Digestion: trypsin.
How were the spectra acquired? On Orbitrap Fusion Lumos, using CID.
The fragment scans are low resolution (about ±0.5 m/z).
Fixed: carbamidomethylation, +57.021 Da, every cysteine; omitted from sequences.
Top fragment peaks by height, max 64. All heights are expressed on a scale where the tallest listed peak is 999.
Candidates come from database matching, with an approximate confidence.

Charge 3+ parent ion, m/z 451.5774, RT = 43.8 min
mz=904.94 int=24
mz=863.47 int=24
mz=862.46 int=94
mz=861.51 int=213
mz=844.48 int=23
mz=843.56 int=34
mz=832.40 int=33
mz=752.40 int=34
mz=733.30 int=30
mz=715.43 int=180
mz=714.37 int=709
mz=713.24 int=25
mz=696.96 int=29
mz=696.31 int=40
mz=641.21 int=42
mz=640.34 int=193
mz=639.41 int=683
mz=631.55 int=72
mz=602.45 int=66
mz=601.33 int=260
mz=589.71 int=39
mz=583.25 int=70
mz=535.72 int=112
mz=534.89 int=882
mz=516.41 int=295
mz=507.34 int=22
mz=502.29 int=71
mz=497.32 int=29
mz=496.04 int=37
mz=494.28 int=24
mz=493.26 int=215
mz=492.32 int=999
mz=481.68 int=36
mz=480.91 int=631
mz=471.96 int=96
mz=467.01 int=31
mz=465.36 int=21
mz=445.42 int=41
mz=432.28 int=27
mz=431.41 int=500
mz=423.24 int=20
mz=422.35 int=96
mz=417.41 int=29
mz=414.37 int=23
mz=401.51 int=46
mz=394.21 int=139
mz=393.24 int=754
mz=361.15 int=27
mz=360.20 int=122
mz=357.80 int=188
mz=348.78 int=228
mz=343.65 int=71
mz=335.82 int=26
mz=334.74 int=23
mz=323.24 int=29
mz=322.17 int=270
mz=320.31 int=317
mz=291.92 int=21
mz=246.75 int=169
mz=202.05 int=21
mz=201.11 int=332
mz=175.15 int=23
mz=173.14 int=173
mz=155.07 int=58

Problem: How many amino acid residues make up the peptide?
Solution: Residues: 12.

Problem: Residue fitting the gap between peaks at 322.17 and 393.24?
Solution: For a gap of 71.07, the match is alanine (A), with residue mass 71.04.

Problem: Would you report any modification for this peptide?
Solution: No modifications to list.

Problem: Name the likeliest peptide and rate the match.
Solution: KACPGSLFVAFR
How sure: 0.99

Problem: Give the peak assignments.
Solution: 492.32: y4, 393.24: y3, 714.37: b7, 639.41: y5, 480.91: b9++, 431.41: b8++, 320.31: y5++, 516.41: b10++, 322.17: y2, 601.33: b6, 348.78: b7-H2O++, 493.26: y4 13C, 861.51: b8, 640.34: y5 13C, 357.80: b7++, 715.43: b7 13C, 246.75: y4++, 394.21: y3 13C, 360.20: b3, 422.35: b8-H2O++, 471.96: b9-H2O++, 862.46: b8 13C, 583.25: b6-H2O, 602.45: b6 13C, 752.40: y6, 361.15: b3 13C, 175.15: y1

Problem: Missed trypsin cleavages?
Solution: It contains 1, located after K1.

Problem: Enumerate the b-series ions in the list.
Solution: b3, b6, b7, b8, b9 and b10.